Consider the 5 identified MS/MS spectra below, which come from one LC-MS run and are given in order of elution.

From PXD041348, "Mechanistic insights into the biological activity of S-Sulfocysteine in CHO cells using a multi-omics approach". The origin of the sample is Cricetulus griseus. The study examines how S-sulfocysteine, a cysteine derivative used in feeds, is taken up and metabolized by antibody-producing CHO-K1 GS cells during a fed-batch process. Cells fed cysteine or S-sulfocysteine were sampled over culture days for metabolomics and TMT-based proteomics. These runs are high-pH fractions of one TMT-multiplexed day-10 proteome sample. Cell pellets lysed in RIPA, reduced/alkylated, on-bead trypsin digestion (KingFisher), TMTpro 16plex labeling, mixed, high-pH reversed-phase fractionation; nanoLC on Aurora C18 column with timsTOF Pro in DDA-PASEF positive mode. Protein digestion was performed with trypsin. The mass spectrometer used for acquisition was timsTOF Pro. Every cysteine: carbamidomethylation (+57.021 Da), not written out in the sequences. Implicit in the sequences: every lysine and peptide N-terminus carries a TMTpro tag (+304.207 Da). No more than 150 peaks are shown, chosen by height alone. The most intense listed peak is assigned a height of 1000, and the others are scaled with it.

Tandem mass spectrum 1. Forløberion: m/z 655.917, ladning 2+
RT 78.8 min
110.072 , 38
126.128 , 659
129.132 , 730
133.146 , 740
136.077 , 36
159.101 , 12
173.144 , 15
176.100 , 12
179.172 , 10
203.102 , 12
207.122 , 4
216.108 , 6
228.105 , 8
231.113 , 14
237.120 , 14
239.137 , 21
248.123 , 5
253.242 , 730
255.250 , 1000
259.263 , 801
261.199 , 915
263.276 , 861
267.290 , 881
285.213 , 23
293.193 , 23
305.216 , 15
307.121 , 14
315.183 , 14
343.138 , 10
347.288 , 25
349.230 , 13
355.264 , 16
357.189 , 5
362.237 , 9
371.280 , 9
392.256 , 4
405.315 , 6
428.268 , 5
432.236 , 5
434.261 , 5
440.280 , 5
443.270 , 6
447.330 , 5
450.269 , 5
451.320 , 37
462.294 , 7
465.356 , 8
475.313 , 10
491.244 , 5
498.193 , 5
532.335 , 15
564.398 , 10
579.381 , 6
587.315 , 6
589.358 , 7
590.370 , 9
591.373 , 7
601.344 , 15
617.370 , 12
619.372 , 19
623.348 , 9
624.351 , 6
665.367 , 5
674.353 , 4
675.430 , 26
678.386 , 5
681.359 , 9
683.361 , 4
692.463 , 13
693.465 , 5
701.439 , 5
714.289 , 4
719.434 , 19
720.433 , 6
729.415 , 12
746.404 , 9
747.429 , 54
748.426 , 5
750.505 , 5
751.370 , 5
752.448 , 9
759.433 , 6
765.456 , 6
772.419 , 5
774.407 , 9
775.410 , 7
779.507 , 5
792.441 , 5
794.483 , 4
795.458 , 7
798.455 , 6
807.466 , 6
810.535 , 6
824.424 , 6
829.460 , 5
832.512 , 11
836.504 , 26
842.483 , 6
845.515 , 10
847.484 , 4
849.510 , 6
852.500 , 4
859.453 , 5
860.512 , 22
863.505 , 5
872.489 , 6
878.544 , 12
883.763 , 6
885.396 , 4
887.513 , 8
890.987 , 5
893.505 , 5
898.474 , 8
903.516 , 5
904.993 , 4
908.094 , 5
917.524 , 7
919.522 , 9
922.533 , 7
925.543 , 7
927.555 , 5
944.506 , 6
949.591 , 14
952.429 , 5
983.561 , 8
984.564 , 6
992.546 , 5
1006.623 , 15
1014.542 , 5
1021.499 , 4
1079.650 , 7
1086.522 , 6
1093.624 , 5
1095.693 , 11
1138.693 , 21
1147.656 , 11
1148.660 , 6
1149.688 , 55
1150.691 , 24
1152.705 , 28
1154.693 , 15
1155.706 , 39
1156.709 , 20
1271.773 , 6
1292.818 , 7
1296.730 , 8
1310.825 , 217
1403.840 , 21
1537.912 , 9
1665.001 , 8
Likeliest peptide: GLGSQLK (highly likely, 90%)
Formula: C46[13C]14H105N11[15N]4O16
Calculated monoisotopic mass: 1309.8215 Da
Cleavages seen: 6 of 6
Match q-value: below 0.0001
Species: Cricetulus griseus
Stretches of unproven order: none
Assignments:
451.320 y1+ +K
564.398 y2+ +L
692.463 y3+ +Q
836.504 y5+ +GS
949.591 y6+ +L
362.237 b1+ +G
475.313 b2+ +L
532.335 b3+ +G
619.372 b4+ +S
747.429 b5+ +Q
860.512 b6+ +L
675.430 y3-NH3+
729.415 b5-H2O+
447.330 a2+
591.373 a4+
719.434 a5+
832.512 a6+
1310.825 prec+
126.128 reporter
129.132 reporter
133.146 reporter
693.465 y3+ iso1
720.433 a5+ iso1
748.426 b5+ iso1

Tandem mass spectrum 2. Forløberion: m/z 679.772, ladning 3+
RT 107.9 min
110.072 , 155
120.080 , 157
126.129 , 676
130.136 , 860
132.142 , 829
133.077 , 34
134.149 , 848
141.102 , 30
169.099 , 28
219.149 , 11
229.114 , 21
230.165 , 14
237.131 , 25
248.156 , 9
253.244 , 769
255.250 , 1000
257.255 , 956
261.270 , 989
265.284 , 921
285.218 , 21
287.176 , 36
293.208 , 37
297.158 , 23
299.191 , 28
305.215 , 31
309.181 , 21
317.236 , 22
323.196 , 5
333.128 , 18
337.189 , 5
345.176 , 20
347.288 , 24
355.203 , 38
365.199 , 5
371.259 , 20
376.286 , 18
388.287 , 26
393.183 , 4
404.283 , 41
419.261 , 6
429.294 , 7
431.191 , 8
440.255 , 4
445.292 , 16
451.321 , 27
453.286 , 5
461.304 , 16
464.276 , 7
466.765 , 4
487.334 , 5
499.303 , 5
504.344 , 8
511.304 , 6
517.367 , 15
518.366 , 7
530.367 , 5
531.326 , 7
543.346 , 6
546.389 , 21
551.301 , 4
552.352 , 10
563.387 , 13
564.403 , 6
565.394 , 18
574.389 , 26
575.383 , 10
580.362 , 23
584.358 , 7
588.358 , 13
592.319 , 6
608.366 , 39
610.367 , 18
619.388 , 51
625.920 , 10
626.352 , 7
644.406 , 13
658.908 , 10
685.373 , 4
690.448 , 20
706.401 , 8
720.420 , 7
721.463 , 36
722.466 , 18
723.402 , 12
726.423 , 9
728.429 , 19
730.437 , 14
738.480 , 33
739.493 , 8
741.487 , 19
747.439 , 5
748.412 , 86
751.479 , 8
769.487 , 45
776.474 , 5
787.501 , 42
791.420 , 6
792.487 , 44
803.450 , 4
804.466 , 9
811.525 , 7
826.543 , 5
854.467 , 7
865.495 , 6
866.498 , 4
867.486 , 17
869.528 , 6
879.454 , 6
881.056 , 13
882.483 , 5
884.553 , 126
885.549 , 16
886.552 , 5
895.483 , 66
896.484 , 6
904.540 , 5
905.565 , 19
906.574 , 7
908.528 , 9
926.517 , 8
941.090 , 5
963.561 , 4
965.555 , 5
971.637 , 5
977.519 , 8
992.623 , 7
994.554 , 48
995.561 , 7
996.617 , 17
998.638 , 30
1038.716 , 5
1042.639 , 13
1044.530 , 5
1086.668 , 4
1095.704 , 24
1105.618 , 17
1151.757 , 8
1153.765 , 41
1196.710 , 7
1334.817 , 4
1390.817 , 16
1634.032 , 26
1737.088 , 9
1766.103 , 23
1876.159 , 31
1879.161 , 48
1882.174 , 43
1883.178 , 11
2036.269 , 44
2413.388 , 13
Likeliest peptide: VGLFKPPAAKP (highly likely, 90%)
Formula: C79[13C]21H164N16[15N]6O21
Calculated monoisotopic mass: 2036.2968 Da
Cleavages seen: 7 of 10
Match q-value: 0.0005
Species: Cricetulus griseus
Stretches of unproven order: A8-P11
Assignments:
690.448 y4+
787.501 y5+ +P
884.553 y6+ +P
1634.032 y10+
404.283 b1+ +V
461.304 b2+ +G
574.389 b3+ +L
721.463 b4+ +F
1153.765 b5+ +K
530.367 y2-H2O+
376.286 a1+
546.389 a3+
120.080 Imm-F
305.215 tag ion
126.129 reporter
130.136 reporter
132.142 reporter
134.149 reporter
722.466 b4+ iso1
885.549 y6+ iso1
886.552 y6+ iso2

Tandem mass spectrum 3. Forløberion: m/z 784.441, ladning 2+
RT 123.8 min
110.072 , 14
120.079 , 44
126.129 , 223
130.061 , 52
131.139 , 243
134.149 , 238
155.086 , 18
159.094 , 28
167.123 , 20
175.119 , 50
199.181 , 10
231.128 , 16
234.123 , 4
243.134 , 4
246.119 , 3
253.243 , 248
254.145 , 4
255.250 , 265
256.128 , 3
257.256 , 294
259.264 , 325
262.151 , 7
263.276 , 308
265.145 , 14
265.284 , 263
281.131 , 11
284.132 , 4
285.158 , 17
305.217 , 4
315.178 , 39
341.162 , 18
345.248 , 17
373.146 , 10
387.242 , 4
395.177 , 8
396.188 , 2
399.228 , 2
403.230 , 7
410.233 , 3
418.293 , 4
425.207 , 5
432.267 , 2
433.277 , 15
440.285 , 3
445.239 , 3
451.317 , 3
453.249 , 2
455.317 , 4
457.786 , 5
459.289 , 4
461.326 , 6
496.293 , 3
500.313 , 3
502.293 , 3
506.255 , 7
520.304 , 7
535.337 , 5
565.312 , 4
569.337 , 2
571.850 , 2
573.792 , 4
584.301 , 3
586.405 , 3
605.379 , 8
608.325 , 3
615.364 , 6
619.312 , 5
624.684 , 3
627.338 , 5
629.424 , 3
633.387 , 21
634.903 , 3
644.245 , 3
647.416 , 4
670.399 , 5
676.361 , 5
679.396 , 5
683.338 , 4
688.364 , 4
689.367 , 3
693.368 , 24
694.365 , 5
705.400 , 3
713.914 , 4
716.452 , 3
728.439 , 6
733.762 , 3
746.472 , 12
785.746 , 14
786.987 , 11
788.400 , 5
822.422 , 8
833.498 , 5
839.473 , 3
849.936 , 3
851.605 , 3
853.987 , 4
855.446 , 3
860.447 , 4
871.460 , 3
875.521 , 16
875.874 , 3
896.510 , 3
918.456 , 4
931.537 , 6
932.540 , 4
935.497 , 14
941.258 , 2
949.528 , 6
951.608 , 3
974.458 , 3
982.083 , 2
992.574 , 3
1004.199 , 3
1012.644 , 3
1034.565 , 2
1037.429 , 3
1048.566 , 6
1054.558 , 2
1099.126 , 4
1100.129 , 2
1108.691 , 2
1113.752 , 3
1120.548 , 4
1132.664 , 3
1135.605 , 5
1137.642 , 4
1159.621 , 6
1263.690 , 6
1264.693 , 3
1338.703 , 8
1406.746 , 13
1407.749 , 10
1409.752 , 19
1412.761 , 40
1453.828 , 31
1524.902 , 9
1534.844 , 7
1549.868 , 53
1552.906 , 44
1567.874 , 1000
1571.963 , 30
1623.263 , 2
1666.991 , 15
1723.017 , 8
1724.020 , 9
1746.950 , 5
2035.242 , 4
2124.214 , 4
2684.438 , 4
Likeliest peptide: QSILEGLNFSR (highly likely, 90%)
Formula: C63[13C]7H115N17[15N]2O21
Calculated monoisotopic mass: 1566.8690 Da
Cleavages seen: 7 of 10
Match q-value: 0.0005
Stretches of unproven order: G6-F9
Assignments:
175.119 y1+ +R
262.151 y2+ +S
693.368 y6+
822.422 y7+ +E
935.497 y8+ +L
1048.566 y9+ +I
1135.605 y10+ +S
433.277 b1+ +Q
520.304 b2+ +S
633.387 b3+ +I
746.472 b4+ +L
875.521 b5+ +E
619.312 y5-NH3+
918.456 y8-NH3+
502.293 b2-H2O+
1567.874 prec+
120.079 Imm-F
305.217 tag ion
126.129 reporter
131.139 reporter
134.149 reporter
694.365 y6+ iso1

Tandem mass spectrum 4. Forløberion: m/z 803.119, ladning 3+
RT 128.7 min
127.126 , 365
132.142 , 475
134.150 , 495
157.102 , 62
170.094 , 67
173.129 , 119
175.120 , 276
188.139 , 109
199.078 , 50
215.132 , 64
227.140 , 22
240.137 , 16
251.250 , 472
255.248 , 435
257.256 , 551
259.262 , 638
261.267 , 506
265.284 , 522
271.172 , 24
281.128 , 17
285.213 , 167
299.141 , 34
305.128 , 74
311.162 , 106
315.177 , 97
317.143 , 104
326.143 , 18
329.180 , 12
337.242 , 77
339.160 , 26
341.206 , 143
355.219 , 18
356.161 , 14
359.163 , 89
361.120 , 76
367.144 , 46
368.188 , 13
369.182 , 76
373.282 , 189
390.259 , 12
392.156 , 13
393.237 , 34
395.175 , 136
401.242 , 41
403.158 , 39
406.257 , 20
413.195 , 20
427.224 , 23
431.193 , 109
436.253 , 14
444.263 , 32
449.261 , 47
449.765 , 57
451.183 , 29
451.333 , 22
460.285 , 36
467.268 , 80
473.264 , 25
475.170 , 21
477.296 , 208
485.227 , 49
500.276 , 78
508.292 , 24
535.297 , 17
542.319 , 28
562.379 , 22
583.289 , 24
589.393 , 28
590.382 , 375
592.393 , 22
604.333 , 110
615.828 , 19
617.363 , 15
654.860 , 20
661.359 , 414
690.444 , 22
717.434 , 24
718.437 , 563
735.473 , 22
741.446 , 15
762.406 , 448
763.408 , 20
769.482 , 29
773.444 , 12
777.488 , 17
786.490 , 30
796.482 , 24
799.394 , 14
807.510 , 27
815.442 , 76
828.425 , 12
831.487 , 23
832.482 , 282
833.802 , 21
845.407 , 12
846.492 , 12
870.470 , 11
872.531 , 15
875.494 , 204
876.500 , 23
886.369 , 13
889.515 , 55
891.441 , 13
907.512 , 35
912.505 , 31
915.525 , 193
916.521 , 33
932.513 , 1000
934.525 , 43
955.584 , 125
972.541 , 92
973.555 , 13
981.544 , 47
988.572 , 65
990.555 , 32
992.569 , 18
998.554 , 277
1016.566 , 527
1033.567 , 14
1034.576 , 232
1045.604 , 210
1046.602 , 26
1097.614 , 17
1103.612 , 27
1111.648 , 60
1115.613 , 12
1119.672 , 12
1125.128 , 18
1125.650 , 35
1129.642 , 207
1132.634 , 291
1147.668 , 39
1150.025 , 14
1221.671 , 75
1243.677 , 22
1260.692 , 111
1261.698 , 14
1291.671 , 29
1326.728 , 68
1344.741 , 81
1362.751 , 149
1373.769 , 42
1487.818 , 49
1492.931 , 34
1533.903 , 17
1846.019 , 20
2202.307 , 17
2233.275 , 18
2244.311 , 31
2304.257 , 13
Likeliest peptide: TALQNTTLQSLGLTGGSATIR (almost certain, 99%)
Formula: C96[13C]7H180N28[15N]2O35
Calculated monoisotopic mass: 2406.3403 Da
Cleavages seen: 16 of 20
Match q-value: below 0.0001
Stretches of unproven order: G16-S17, A18-I20
Assignments:
175.120 y1+ +R
460.285 y4+ +ATI
604.333 y6+ +GS
661.359 y7+ +G
762.406 y8+ +T
875.494 y9+ +L
932.513 y10+ +G
1045.604 y11+ +L
1132.634 y12+ +S
1260.692 y13+ +Q
1373.769 y14+ +L
406.257 b1+ +T
477.296 b2+ +A
590.382 b3+ +L
718.437 b4+ +Q
832.482 b5+ +N
1034.576 b7+ +TT
1147.668 b8+ +L
1362.751 b10+ +QS
271.172 y2-NH3+
1115.613 y12-NH3+
1243.677 y13-NH3+
815.442 b5-NH3+
915.525 b6-H2O+
1016.566 b7-H2O+
1129.642 b8-H2O+
1344.741 b10-H2O+
562.379 a3+
690.444 a4+
1119.672 a8+
317.143 int NTT
329.180 int LQS
127.126 reporter
132.142 reporter
134.150 reporter
763.408 y8+ iso1
876.500 y9+ iso1
916.521 b6-H2O+ iso1
1046.602 y11+ iso1
1261.698 y13+ iso1

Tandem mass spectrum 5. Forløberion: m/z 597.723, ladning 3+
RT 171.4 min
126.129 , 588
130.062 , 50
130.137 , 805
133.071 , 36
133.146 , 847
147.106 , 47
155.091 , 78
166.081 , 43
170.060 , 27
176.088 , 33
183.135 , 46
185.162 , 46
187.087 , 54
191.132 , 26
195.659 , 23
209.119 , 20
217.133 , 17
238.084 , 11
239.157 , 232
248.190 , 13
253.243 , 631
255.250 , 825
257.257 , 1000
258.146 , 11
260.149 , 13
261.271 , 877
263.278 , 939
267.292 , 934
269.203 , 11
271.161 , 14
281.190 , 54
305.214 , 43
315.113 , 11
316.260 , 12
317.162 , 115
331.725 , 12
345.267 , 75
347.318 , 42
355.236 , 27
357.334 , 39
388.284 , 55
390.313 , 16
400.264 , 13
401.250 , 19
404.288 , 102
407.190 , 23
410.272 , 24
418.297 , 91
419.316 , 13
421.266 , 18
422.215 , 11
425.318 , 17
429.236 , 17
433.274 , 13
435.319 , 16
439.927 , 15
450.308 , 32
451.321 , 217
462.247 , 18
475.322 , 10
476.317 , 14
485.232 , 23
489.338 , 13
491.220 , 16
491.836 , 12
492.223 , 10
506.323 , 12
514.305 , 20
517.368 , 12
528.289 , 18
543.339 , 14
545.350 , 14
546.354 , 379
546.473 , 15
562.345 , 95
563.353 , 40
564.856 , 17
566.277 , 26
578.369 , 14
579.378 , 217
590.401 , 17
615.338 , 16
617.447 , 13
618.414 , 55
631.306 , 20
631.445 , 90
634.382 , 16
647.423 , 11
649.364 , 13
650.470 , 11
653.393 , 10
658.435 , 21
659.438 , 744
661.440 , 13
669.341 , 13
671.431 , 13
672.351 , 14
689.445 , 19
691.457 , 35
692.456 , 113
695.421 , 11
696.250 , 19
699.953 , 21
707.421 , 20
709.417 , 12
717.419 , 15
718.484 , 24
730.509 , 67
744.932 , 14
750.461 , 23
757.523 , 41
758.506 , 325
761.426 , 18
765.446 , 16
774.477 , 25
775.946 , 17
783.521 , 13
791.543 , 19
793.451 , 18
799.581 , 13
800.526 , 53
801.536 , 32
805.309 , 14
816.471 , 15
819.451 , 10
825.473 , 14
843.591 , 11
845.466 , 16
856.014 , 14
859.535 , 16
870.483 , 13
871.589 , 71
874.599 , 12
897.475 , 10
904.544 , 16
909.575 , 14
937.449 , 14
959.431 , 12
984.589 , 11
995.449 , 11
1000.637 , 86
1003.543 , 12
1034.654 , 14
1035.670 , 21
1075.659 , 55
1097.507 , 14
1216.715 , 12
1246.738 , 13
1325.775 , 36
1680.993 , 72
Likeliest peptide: IQLVLEVLQK (almost certain, 99%)
Formula: C71[13C]14H149N15[15N]4O21
Calculated monoisotopic mass: 1790.1527 Da
Cleavages seen: 9 of 9
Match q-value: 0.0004
Species: Cricetulus griseus
Stretches of unproven order: none
Assignments:
451.321 y1+ +K
579.378 y2+ +Q
692.456 y3+ +L
418.297 b1+ +I
546.354 b2+ +Q
659.438 b3+ +L
758.506 b4+ +V
871.589 b5+ +L
1000.637 b6+ +E
562.345 y2-NH3+
631.445 a3+
730.509 a4+
843.591 a5+
305.214 tag ion
126.129 reporter
130.137 reporter
133.146 reporter
563.353 y2-NH3+ iso1